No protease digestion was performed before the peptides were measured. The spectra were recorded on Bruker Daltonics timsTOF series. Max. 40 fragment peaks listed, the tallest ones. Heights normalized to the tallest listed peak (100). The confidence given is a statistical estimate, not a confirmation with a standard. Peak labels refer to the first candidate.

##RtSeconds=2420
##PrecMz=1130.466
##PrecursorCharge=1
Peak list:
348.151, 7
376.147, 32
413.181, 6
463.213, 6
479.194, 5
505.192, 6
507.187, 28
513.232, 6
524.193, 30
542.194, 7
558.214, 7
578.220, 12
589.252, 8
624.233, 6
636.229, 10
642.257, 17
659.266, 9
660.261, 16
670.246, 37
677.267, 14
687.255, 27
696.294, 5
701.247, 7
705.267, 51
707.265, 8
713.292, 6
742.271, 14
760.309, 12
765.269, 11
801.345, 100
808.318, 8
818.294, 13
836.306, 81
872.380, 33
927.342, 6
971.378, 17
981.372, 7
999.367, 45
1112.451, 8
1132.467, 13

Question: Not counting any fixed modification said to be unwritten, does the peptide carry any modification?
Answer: No, there is none to report.

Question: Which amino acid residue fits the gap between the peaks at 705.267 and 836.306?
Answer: A difference of 131.039 is observed; it matches methionine (M), residue mass 131.040.

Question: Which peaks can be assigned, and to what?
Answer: 376.147 (int PDY); 507.187 (int PDYM); 524.193 (b5-18); 670.246 (int PDYMY); 677.267 (a6); 687.255 (b6-18); 705.267 (b6); 801.345 (y6); 808.318 (a7); 818.294 (b7-18); 836.306 (b7); 872.380 (y7); 971.378 (a8); 999.367 (b8); 1112.451 (prec-18)

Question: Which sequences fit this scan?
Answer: EEAPDYMYL 0.99

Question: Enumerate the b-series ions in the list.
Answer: b6, b7 and b8.

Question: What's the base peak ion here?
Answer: m/z 801.345 corresponds to y6, i.e. the last 6 residues (PDYMYL), charge 1+.